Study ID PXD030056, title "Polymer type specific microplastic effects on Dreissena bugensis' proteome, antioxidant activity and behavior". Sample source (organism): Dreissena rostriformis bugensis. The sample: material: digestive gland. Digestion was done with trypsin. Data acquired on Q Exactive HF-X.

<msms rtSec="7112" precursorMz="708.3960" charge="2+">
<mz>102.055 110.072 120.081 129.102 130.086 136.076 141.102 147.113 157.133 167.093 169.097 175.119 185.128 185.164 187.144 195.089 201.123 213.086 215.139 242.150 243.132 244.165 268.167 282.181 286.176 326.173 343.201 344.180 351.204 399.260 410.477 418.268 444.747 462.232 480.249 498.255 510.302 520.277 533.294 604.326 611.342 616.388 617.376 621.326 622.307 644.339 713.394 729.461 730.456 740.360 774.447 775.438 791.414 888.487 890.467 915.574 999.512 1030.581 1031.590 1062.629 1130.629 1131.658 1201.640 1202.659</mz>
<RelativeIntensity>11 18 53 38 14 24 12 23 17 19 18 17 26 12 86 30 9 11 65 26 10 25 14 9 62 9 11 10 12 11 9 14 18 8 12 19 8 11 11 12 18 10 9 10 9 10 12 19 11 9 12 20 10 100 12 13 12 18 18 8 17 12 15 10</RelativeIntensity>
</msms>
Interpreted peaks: {"y1": 147.113, "y4": 520.277, "y5": 621.326, "y8": 888.487, "y8 2+": 444.747, "y11": 1201.640, "b2": 215.139, "b3": 286.176, "b4": 399.260, "y1-H2O": 129.102, "y1-NH3": 130.086, "y9-H2O": 999.512, "b3-H2O": 268.167, "a2": 187.144, "internal-LTE-H2O": 326.173, "internal-LTE": 344.180, "internal-PGLTE": 498.255, "internal-PGLTEI": 611.342, "imm E": 102.055}
Match: TLALEPGLTEIMK
P(correct): 99%
Competing matches: -
Mods: none | Molecular formula: C63H110N14O20S | Observed mass: 1414.777 Da